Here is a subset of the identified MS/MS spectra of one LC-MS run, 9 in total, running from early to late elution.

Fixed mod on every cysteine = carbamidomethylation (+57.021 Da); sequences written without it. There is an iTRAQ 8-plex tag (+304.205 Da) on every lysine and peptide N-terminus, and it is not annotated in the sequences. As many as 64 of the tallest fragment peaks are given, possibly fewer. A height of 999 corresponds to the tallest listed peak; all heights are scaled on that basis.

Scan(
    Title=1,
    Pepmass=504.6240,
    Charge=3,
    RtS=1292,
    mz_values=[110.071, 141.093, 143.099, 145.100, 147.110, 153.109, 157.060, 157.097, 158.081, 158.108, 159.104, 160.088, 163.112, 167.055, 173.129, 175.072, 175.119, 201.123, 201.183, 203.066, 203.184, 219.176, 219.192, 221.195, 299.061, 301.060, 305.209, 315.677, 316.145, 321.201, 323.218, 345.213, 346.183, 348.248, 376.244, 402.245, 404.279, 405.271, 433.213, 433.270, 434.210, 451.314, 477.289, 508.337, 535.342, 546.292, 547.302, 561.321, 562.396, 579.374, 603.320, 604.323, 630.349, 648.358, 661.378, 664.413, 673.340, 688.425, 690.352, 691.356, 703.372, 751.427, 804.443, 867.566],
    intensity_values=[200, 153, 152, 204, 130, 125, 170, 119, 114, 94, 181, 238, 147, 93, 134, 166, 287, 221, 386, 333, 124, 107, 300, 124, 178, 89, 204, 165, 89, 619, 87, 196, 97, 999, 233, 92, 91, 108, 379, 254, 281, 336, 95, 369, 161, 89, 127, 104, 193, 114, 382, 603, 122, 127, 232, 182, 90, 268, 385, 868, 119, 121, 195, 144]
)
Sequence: QQSLGDAGK
Confidence: 90%
Explained intensity: 13%
Neutral mass: 1510.850 Da
Ions assigned: {"451.314": "y1", "508.337": "y2", "579.374": "y3", "751.427": "y5", "433.270": "b1", "561.321": "b2", "648.358": "b3", "630.349": "b3-H2O", "405.271": "a1", "305.209": "cleaved tag"}

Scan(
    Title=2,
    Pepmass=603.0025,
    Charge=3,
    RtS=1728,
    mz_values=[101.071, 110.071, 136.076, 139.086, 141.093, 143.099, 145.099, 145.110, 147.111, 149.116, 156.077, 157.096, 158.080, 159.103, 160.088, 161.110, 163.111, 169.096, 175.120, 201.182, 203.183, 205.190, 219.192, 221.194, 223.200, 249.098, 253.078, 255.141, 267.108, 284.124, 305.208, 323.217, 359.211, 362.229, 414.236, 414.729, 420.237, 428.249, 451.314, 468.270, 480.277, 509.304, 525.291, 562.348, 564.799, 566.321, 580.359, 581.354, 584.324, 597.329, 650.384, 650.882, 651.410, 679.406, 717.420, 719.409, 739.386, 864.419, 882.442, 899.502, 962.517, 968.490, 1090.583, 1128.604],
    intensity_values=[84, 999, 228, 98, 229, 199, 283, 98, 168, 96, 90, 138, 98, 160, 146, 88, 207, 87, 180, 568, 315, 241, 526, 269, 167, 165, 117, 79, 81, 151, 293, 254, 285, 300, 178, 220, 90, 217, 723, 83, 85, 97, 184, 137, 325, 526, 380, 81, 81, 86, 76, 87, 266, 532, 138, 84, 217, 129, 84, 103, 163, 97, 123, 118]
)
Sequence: GFGIPADQHEK
Confidence: 99%
Explained intensity: 47%
Neutral mass: 1805.986 Da
Ions assigned: {"451.314": "y1", "580.359": "y2", "717.420": "y3", "359.211": "y3(2+)", "1128.604": "y7", "564.799": "y7(2+)", "362.229": "b1", "509.304": "b2", "566.321": "b3", "679.406": "b4", "962.517": "b7", "1090.583": "b8", "562.348": "y2-H2O", "414.236": "y4-H2O(2+)", "414.729": "y4-NH3(2+)", "651.410": "a4", "597.329": "p-NH3(3+)", "169.096": "int(PA)", "249.098": "int(HE-H2O)", "267.108": "int(HE)", "284.124": "int(PAD)", "101.071": "immonium Q", "110.071": "immonium H"}

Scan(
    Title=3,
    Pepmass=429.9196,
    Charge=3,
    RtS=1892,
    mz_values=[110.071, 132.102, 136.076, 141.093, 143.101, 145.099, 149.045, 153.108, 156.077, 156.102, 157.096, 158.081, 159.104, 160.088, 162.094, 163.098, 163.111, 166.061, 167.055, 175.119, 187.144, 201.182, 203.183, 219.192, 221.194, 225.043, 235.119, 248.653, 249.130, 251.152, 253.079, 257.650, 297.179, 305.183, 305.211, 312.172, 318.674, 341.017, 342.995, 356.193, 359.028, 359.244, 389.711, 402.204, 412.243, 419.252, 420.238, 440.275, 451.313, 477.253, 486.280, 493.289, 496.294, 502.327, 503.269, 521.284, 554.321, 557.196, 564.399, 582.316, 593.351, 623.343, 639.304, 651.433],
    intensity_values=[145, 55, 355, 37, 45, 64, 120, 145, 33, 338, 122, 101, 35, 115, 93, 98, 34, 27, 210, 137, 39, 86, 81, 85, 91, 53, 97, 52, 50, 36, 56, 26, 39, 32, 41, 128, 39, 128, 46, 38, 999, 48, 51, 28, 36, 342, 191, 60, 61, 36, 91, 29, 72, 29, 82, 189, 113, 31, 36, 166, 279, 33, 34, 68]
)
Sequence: NYLPHIAR
Confidence: 99%
Explained intensity: 27%
Neutral mass: 1286.737 Da
Ions assigned: {"175.119": "y1", "359.244": "y3", "496.294": "y4", "248.653": "y4(2+)", "593.351": "y5", "297.179": "y5(2+)", "419.252": "b1", "582.316": "b2", "554.321": "a2", "110.071": "immonium H", "136.076": "immonium Y", "305.211": "cleaved tag"}

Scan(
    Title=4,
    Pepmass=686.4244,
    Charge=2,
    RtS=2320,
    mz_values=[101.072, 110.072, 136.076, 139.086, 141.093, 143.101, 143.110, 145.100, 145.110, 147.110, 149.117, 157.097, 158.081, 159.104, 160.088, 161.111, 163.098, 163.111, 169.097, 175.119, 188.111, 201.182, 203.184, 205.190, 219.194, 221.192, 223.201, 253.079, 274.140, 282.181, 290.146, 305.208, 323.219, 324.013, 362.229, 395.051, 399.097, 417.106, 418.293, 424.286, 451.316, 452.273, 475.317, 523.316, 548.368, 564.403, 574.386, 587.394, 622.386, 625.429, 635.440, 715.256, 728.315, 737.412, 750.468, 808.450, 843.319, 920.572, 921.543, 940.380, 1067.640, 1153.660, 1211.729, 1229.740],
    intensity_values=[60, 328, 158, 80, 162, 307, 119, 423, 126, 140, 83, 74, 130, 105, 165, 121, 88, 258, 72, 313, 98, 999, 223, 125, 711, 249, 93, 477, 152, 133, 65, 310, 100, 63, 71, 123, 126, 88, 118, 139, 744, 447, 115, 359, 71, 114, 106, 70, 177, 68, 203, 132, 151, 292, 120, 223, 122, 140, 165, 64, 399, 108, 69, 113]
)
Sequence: FAVDAIK
Confidence: 99%
Explained intensity: 22%
Neutral mass: 1370.834 Da
Ions assigned: {"451.316": "y1", "564.403": "y2", "635.440": "y3", "750.468": "y4", "920.572": "y6", "523.316": "b2", "622.386": "b3", "737.412": "b4", "808.450": "b5", "921.543": "b6", "424.286": "a1"}

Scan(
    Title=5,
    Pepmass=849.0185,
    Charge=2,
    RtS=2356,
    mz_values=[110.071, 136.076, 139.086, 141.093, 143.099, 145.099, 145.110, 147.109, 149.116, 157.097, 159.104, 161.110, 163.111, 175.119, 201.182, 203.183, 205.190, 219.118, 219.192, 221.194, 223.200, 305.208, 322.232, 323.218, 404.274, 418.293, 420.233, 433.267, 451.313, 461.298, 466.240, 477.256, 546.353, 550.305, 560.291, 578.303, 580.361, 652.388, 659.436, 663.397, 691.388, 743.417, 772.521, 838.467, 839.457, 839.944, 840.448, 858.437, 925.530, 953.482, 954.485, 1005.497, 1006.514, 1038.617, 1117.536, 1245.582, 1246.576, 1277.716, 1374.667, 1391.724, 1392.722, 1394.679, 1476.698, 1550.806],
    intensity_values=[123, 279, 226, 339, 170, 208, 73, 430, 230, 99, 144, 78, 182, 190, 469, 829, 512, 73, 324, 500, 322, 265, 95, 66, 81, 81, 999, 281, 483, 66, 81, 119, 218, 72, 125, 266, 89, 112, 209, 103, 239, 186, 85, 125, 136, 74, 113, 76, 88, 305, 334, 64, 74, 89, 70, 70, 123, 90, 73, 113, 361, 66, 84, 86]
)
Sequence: QLIISSVSNK
Confidence: 90%
Explained intensity: 12%
Neutral mass: 1696.022 Da
Ions assigned: {"451.313": "y1", "652.388": "y3", "925.530": "y6", "1038.617": "y7", "433.267": "b1", "546.353": "b2", "659.436": "b3", "772.521": "b4"}
Looks chimeric with: DGTLFDYEK, charge 2, m/z 848.45; its peaks: b2 477.256, b3 578.303, y2 580.361, b4 691.388, y3 743.417, b6 953.482, b8 1245.582

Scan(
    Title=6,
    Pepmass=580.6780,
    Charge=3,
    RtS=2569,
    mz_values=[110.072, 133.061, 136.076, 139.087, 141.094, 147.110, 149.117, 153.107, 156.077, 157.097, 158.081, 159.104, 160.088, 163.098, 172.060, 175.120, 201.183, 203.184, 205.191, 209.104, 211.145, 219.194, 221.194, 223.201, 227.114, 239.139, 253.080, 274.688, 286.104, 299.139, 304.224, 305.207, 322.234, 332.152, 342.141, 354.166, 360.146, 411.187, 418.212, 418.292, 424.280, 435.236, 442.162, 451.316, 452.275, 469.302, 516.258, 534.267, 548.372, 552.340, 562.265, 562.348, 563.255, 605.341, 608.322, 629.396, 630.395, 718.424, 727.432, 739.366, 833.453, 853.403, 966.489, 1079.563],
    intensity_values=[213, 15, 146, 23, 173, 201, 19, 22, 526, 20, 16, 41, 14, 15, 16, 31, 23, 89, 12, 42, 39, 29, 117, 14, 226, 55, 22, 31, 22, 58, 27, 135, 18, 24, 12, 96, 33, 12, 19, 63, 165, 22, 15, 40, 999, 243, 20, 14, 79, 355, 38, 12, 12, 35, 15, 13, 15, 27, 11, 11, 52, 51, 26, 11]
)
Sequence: SSEMNILIPK
Confidence: 90%
Explained intensity: 5%
Neutral mass: 1739.012 Da
Ions assigned: {"451.316": "y1", "548.372": "y2", "274.688": "y2(2+)", "608.322": "b3", "739.366": "b4", "853.403": "b5", "966.489": "b6", "1079.563": "b7"}

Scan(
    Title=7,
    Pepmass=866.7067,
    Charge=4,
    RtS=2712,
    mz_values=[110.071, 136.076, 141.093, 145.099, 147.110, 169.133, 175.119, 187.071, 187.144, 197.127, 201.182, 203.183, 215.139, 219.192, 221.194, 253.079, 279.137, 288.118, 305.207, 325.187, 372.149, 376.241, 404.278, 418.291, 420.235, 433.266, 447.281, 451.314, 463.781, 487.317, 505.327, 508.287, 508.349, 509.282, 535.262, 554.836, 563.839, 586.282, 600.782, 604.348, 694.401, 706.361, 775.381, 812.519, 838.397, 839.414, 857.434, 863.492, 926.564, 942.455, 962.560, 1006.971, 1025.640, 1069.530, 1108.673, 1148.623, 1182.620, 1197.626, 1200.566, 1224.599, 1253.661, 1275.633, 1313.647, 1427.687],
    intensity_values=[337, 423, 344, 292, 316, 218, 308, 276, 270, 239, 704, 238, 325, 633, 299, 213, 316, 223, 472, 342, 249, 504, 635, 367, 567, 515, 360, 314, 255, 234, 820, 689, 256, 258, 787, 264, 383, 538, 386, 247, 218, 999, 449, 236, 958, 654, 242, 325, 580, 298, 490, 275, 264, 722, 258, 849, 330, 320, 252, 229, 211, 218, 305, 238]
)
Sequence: VTPPLGGVTINVEGNGEIHTYTTDADGK
Confidence: 90%
Explained intensity: 19%
Neutral mass: 3462.798 Da
Ions assigned: {"451.314": "y1", "508.349": "y2", "694.401": "y4", "1275.633": "y9", "404.278": "b1", "505.327": "b2", "812.519": "b5", "926.564": "b7", "1025.640": "b8", "487.317": "b2-H2O", "1108.673": "b9-H2O", "110.071": "immonium H", "136.076": "immonium Y"}

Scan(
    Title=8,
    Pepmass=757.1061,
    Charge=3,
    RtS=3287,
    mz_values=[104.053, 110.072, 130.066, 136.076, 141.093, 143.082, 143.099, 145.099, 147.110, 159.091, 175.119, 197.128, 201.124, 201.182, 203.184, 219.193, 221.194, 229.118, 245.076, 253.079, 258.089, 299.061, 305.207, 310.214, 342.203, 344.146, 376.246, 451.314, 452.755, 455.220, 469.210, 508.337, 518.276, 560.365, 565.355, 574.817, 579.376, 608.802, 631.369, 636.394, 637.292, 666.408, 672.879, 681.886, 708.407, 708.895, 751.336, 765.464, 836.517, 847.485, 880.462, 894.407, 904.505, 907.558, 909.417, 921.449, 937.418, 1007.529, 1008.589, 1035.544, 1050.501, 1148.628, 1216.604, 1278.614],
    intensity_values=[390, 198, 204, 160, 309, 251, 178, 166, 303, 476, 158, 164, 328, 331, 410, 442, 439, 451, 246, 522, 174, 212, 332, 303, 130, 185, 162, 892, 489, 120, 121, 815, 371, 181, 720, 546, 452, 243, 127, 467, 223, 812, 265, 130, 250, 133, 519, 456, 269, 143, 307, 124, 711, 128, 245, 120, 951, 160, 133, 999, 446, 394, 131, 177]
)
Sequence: AALSAEGMILTAAVSAGK
Confidence: 99%
Explained intensity: 32%
Neutral mass: 2268.296 Da
Ions assigned: {"451.314": "y1", "508.337": "y2", "579.376": "y3", "666.408": "y4", "765.464": "y5", "836.517": "y6", "907.558": "y7", "1008.589": "y8", "376.246": "b1", "560.365": "b3", "847.485": "b6", "904.505": "b7", "1035.544": "b8", "1148.628": "b9", "104.053": "immonium M"}

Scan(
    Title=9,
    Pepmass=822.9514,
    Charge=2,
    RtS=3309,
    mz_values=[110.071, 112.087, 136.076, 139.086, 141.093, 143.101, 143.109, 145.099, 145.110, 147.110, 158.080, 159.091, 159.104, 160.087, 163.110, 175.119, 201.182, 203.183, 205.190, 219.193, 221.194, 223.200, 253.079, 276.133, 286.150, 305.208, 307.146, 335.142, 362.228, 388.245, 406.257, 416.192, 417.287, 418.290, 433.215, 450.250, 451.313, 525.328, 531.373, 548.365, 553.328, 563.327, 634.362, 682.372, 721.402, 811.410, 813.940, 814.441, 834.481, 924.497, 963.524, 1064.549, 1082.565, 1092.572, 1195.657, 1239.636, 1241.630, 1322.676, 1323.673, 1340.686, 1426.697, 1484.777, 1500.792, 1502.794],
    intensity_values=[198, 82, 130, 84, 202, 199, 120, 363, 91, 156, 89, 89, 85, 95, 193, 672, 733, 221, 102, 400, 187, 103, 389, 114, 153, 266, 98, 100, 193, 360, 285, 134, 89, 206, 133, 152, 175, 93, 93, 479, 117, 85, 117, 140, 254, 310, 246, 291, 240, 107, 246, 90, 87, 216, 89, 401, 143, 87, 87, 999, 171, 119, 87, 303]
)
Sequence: TFEEISAIFQR
Confidence: 99%
Explained intensity: 35%
Neutral mass: 1643.888 Da
Ions assigned: {"175.119": "y1", "450.250": "y3", "563.327": "y4", "634.362": "y5", "721.402": "y6", "834.481": "y7", "963.524": "y8", "1092.572": "y9", "1239.636": "y10", "406.257": "b1", "553.328": "b2", "682.372": "b3", "811.410": "b4", "924.497": "b5", "1082.565": "b7", "1195.657": "b8", "286.150": "y2-NH3", "433.215": "y3-NH3", "1064.549": "b7-H2O", "525.328": "a2", "813.940": "p-H2O(2+)", "814.441": "p-NH3(2+)", "112.087": "immonium R-NH3"}

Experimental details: Organism(s): Penaeus vannamei. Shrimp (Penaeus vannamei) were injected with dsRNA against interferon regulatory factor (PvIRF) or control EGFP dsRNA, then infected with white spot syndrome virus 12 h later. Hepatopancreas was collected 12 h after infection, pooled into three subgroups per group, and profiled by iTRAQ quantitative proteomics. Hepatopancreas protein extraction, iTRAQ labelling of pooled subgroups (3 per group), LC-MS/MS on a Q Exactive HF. The sample: material: hepatopancreas; treatment: white spot syndrome virus infection; time: 12 h post infection. Protease for the digest: trypsin. MS used: Q Exactive HF.